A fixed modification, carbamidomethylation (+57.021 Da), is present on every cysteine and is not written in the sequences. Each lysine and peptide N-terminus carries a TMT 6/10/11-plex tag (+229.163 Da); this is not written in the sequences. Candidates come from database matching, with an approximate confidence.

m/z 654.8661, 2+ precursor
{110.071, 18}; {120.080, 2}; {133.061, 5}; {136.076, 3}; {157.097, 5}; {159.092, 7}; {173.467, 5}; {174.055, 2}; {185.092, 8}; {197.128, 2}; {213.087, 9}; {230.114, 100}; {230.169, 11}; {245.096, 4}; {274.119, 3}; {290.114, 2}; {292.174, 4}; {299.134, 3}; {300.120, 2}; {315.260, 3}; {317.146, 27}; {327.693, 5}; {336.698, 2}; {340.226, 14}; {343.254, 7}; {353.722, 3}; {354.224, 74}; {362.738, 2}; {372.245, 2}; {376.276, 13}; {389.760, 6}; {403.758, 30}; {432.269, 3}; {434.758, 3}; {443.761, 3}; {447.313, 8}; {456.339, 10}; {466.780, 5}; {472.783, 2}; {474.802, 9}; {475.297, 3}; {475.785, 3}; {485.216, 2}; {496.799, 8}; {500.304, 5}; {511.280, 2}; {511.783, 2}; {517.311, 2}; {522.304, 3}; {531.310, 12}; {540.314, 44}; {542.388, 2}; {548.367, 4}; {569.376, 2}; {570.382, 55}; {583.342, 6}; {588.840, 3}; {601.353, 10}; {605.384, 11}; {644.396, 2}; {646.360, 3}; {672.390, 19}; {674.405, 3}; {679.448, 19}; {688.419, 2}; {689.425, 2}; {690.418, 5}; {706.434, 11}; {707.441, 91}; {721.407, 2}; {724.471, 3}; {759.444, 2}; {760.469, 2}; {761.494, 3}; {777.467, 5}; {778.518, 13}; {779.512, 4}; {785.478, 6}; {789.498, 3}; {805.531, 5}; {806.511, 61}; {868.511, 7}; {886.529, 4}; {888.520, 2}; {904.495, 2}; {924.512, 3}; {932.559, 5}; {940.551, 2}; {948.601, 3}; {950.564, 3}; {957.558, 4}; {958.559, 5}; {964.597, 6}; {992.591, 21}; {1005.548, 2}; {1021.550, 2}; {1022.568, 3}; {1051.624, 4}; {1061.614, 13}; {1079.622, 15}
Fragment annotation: [(110.071, "Imm-H"), (133.061, "y1"), (157.097, "int SP-CO"), (159.092, "Imm-W"), (185.092, "int SP"), (213.087, "y2-NH3"), (230.114, "y2"), (230.169, "whole tag"), (274.119, "int WS"), (299.134, "y3-H2O"), (300.120, "y3-NH3"), (315.260, "a1"), (317.146, "y3"), (343.254, "b1"), (354.224, "b4²⁺"), (403.758, "b5²⁺"), (456.339, "b2"), (485.216, "y4-H2O"), (496.799, "b6²⁺"), (531.310, "b7-H2O²⁺"), (540.314, "b7²⁺"), (542.388, "a3"), (570.382, "b3"), (588.840, "b8²⁺"), (646.360, "precursor-NH3²⁺"), (679.448, "a4"), (689.425, "b4-H2O"), (690.418, "b4-NH3"), (707.441, "b4"), (778.518, "a5"), (806.511, "b5"), (964.597, "a6"), (992.591, "b6"), (1051.624, "a7"), (1061.614, "b7-H2O"), (1079.622, "b7")]
Potential peptides:
1. ILNHVWSPN	confident, 99%
PTMs: only the fixed ones
Calculated monoisotopic mass: 1307.7189 Da
Precursor mass error: -1.0 ppm
Bonds covered: 8 of 8
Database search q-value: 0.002
Organism: Chlamydomonas reinhardtii
Precursor neutral mass: 1307.718 Da

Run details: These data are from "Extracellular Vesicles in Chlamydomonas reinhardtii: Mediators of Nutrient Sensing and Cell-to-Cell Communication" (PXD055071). In terms of species, the sample is from Chlamydomonas reinhardtii. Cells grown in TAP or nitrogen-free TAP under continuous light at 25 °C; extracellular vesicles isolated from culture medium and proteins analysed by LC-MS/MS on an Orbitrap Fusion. The sample: material: extracellular vesicles from culture medium. Digestion of the proteins employed trypsin. The instrument in this experiment was Orbitrap Fusion; ions were fragmented by HCD.